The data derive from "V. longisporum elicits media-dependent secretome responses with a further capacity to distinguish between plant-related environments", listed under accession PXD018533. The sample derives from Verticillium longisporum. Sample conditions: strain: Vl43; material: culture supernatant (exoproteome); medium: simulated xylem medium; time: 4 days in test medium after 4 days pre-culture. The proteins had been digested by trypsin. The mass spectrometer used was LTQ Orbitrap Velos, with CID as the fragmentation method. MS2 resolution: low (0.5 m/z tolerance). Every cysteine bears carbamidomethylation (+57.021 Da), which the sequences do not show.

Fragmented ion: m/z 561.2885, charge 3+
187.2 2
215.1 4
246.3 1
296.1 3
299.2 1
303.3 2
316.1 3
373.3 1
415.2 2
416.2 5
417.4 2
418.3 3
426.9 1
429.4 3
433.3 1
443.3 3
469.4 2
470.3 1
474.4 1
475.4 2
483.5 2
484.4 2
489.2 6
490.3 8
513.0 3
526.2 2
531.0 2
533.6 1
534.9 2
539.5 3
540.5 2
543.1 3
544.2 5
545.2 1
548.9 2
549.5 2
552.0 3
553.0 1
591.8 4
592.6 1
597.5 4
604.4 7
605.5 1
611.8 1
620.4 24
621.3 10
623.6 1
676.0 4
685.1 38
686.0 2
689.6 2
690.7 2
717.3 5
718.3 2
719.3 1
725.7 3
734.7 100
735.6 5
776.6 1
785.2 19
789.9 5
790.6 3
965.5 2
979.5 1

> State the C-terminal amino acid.
Arginine, i.e. R.

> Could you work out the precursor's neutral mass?
1680.844 Da, i.e. (m/z − 1.00728) × 3.

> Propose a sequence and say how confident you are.
1. ITVEGASGHIIDADGAR (0.99)

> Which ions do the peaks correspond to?
303.3: y3, 418.3: y4, 489.2: y5, 604.4: y6, 717.3: y7, 513.0: y10(2+), 591.8: y12(2+), 620.4: y13(2+), 685.1: y14(2+), 734.7: y15(2+), 785.2: y16(2+), 215.1: b2, 443.3: b4, 965.5: b10, 597.5: b12(2+), 187.2: a2, 605.5: y6 M+1, 718.3: y7 M+1

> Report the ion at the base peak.
Ion y15(2+) is the peak at m/z 734.7: the last 15 residues (VEGASGHIIDADGAR), charge 2+.